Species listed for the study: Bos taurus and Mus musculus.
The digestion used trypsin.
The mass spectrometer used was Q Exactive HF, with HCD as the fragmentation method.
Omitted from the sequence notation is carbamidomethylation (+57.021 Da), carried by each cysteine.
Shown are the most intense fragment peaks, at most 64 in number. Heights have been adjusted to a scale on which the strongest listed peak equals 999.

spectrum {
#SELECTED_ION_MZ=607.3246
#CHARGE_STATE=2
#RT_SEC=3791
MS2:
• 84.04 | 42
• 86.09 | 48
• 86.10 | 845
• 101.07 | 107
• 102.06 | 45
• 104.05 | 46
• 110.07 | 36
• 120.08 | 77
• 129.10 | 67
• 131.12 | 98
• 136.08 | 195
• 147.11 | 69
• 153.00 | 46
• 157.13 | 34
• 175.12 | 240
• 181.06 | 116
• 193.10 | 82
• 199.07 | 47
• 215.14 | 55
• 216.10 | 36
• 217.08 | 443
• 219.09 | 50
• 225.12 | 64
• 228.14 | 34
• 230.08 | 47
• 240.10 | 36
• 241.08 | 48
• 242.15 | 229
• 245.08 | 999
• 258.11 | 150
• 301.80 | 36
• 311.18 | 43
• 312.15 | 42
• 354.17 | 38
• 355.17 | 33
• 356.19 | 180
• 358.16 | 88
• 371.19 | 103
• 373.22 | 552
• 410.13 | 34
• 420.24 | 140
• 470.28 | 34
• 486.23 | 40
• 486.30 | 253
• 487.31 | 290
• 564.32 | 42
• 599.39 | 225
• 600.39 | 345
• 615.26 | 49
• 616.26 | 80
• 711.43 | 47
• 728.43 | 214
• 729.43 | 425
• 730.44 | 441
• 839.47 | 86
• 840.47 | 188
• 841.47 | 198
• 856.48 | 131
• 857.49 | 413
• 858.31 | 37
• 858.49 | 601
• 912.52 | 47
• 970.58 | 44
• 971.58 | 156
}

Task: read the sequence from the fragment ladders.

A neutral mass of 1212.635 Da follows from the precursor at m/z 607.3246 with charge 2+.

y series read C-terminus first; origin at water plus a proton (19.018):
y1 175.12: +156.10 = R
y3 373.22: +198.10 = tentatively P + T, order unknown
y4 486.30: +113.08 = L/I
y5 599.39: +113.09 = L/I
y6 728.43: +129.04 = E
y7 856.48: +128.05 = Q
Between the last y ion and the whole peptide (MH+): 357.16 = a gap of unknown composition

b series, reading in from the N-terminus, initial value a proton (1.007):
b2 245.08: +244.07 = tentatively D + E, or M(+15.99) + P, order unknown
b3 358.16: +113.08 = L/I
b5 615.26: +257.10 = tentatively A + W, or C(+57.02) + P, or E + Q, order unknown

Sequence with mass gaps: [gap 244.07]LQELL[gap 198.10]R. Any L could be I.

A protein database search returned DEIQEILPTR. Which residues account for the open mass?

244.07: DE, 244.070 by calculation
198.10: PT, 198.100 by calculation
Its calculated mass is 1212.635 Da, and the precursor gives 1212.635.

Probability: 0.99
Peaks accounted for: 84.04: E-H2O immonium | 86.10: L/I immonium | 101.07: Q immonium | 102.06: E immonium | 175.12: y_1 | 217.08: a_2 | 240.10: internal QE-H2O | 242.15: internal IQ | 245.08: b_2 | 258.11: internal QE | 356.19: y_3-NH3 | 358.16: b_3 | 371.19: internal EIQ | 373.22: y_3 | 486.30: y_4 | 599.39: y_5 | 615.26: b_5 | 728.43: y_6 | 856.48: y_7